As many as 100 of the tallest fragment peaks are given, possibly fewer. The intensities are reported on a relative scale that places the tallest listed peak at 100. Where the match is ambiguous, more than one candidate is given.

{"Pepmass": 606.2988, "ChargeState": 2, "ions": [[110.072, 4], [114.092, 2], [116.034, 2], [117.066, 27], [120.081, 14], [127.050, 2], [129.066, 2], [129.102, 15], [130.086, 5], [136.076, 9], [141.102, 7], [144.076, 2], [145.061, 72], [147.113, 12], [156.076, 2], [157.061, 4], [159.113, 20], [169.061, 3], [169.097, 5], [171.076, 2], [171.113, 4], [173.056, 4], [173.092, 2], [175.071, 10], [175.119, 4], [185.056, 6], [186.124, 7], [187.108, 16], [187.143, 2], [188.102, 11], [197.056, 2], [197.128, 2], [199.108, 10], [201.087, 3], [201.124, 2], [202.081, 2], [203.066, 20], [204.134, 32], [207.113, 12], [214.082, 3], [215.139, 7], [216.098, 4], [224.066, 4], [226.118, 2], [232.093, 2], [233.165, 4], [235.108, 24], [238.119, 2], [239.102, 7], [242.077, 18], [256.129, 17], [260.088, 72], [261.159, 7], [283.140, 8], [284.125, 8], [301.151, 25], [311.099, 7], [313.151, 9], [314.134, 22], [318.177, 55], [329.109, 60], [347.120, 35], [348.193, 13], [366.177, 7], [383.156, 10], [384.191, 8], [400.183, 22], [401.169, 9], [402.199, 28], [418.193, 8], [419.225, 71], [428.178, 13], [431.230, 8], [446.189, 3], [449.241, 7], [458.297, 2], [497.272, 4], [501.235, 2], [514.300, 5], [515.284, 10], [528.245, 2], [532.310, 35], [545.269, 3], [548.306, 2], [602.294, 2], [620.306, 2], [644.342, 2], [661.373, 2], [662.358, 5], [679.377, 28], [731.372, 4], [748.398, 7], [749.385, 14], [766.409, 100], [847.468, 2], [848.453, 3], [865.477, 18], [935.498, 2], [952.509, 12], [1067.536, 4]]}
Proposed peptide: SGDSVSFLTNGK (prob. 0.99)
PTMs: none
Molecular formula: C51H82N14O20
Precursor error: +0.1 ppm
Intensity explained: 78%
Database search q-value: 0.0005
Order not fixed by the main ion series: S1-G2
Assignments: 147.113 -> y1, 204.134 -> y2, 318.177 -> y3, 419.225 -> y4, 532.310 -> y5, 679.377 -> y6, 766.409 -> y7, 865.477 -> y8, 952.509 -> y9, 1067.536 -> y10, 145.061 -> b2, 260.088 -> b3, 347.120 -> b4, 446.189 -> b5, 129.102 -> y1-H2O, 130.086 -> y1-NH3, 186.124 -> y2-H2O, 187.108 -> y2-NH3, 301.151 -> y3-NH3, 402.199 -> y4-NH3, 514.300 -> y5-H2O, 515.284 -> y5-NH3, 661.373 -> y6-H2O, 748.398 -> y7-H2O, 749.385 -> y7-NH3, 847.468 -> y8-H2O, 848.453 -> y8-NH3, 127.050 -> b2-H2O, 242.077 -> b3-H2O, 329.109 -> b4-H2O, 428.178 -> b5-H2O, 117.066 -> a2, 232.093 -> a3, 418.193 -> a5, 173.056 -> internal-GD, 175.071 -> internal-DS-CO, 185.056 -> internal-DS-H2O, 187.143 -> internal-LT-CO, 188.102 -> internal-TN-CO, 197.128 -> internal-LT-H2O, 203.066 -> internal-DS, 207.113 -> internal-SF-CO, 215.139 -> internal-LT, 216.098 -> internal-TN, 233.165 -> internal-FL-CO, 235.108 -> internal-SF, 261.159 -> internal-FL, 348.193 -> internal-SFL, 449.241 -> internal-SFLT, 120.081 -> imm F

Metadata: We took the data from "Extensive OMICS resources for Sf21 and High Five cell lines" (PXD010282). Species in the dataset: Spodoptera frugiperda and Trichoplusia ni. Experimental condition: strain: Sf21; material: cells; extract: tryptic peptides, high pH reversed-phase prefractionated; method: MaxQuant Andromeda peak list, HCD FTMS. Digestion: trypsin. Where isotope peaks gave a fragment's charge, it was converted to its singly charged m/z.